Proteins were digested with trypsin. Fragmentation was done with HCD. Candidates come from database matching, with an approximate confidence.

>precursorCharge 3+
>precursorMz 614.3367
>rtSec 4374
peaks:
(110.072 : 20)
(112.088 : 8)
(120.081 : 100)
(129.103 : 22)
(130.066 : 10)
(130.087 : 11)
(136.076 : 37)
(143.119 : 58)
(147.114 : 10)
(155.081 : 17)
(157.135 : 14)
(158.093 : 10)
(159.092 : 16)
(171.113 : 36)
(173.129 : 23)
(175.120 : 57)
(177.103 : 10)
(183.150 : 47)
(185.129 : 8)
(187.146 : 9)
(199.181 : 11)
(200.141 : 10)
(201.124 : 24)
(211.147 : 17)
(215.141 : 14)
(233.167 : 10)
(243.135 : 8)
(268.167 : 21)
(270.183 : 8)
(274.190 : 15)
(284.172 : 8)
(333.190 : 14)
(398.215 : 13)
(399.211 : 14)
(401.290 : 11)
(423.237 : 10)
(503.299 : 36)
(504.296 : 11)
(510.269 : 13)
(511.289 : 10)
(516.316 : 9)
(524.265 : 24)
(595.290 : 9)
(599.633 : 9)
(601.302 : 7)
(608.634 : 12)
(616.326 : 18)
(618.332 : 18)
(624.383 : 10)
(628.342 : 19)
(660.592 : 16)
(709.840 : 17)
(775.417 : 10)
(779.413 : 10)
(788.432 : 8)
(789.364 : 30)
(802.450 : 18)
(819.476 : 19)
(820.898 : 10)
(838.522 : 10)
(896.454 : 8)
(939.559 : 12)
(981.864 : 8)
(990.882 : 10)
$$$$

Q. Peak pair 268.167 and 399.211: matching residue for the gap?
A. The peaks are 131.044 apart, matching methionine (M) with residue mass 131.040.

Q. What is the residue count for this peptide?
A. Residues: 16.

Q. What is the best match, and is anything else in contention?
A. PGIMFQDITTLLLNHK
Estimated probability: 99%

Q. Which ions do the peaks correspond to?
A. immonium H (110.07); immonium F (120.08); y1-H2O (129.10); y1-NH3 (130.09); y1 (147.11); b2 (155.08); b3 (268.17); y2 (284.17); y3 (398.22); b4 (399.21); y4 (511.29); y5 (624.38); b7 (789.36); y7 (838.52); y8 (939.56)